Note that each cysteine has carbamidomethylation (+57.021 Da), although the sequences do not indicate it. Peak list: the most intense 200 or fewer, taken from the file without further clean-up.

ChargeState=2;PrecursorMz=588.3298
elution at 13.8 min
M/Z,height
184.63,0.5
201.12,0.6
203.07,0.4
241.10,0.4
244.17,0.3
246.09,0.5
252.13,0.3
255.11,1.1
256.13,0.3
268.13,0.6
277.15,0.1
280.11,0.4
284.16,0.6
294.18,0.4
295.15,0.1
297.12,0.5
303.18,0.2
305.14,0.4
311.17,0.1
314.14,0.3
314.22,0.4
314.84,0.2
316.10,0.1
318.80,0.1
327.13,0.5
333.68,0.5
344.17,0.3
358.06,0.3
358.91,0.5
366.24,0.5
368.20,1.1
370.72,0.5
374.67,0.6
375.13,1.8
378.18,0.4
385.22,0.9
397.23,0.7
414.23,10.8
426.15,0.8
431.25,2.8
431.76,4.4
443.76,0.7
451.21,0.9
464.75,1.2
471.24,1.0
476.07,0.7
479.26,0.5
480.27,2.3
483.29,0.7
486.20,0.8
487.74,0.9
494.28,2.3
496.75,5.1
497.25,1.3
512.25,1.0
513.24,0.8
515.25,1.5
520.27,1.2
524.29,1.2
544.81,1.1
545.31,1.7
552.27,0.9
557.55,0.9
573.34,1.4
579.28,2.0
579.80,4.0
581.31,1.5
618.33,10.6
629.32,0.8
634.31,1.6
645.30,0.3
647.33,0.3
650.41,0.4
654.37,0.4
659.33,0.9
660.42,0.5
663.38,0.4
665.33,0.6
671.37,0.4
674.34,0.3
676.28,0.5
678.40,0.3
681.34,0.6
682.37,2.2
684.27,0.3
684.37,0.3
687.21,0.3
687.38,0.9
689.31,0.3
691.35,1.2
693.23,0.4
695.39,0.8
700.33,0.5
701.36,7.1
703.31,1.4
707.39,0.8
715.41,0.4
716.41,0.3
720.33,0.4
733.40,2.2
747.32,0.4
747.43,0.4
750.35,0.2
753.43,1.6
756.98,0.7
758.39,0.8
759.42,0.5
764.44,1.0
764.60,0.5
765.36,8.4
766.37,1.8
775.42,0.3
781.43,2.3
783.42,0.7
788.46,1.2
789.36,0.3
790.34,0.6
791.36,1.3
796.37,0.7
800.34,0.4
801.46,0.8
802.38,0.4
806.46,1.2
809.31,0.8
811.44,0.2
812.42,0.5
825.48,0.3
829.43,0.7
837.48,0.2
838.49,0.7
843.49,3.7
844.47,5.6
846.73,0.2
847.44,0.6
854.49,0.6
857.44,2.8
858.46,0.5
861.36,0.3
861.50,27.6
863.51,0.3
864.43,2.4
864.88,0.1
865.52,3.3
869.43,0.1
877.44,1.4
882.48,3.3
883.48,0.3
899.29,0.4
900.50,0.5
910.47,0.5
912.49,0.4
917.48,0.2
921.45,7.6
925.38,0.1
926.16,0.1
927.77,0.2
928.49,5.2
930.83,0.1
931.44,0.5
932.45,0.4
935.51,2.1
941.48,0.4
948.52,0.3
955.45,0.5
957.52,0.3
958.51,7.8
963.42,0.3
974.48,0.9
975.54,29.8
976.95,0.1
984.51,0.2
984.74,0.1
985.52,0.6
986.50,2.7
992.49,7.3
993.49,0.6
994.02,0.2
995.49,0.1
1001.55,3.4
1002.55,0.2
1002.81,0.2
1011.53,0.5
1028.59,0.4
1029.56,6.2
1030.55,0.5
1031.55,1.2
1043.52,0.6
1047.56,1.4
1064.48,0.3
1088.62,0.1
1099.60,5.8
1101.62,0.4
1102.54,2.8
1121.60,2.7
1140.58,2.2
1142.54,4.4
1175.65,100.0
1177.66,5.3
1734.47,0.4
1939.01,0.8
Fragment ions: 294.18 y2 +FK, 650.41 y5 +RVT, 764.44 y6 +N, 861.50 y7 +P, 431.25 y7++, 975.54 y8 +N, 1088.62 y9 +L, 544.81 y9++, 201.12 b2 +SL, 682.37 b6, 781.43 b7 +V, 882.48 b8 +T, 1029.56 b9 +F, 277.15 y2-NH3, 747.43 y6-NH3, 843.49 y7-H2O, 844.47 y7-NH3, 957.52 y8-H2O, 958.51 y8-NH3, 479.26 y8-H2O++, 665.33 b6-NH3, 1011.53 b9-H2O, 654.37 a6, 1175.65 precursor, 883.48 b8 M+1, 1030.55 b9 M+1
Leading candidate: SLNPNRVTFK
Reliability: 99%
Modified residues: none | Chemical formula: C52H86N16O15 | Monoisotopic mass: 1174.6459 Da | Mass error: -0.7 ppm | From protein: Antithrombin-III (SERPINC1, P01008) | Position in protein: 426-435 | Order not fixed by the main ion series: none

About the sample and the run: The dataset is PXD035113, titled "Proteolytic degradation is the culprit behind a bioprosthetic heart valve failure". The origin of the sample is Homo sapiens. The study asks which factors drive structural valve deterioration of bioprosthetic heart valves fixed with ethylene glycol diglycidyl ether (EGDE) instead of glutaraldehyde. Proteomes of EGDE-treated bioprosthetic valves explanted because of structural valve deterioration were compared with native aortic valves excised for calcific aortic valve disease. Proteins were proteolysed with trypsin. Spectrometer: maXis.